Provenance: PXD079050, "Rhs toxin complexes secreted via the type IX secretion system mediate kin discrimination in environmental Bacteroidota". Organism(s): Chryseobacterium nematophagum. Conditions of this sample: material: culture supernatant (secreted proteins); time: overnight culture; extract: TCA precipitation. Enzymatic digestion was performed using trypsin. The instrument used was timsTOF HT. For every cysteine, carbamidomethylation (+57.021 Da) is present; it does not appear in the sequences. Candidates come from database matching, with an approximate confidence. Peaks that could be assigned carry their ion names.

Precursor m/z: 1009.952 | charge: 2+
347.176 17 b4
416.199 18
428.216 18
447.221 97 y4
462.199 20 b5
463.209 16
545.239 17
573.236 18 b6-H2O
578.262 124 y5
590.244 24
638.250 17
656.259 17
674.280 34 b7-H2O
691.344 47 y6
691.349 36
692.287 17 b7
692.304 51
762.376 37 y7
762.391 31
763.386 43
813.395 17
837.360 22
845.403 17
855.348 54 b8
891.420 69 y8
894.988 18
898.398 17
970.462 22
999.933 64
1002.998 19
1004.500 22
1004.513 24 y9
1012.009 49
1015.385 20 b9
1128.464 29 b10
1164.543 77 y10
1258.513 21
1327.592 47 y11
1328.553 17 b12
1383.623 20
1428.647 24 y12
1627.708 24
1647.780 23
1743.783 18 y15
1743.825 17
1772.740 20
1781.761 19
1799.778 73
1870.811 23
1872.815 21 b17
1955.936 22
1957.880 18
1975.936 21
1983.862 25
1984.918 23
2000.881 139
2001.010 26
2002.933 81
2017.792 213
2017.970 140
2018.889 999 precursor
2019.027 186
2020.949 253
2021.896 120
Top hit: FAGADETYCIEALMQDGK
Est. probability: 99%
Mods: only the fixed ones; Elemental formula: C86H131N21O31S2; Calculated monoisotopic mass: 2017.8761 Da; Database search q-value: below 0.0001; Neutral mass: 2017.889 Da; Order not shown by the fragments: F1-G3, Q15-G17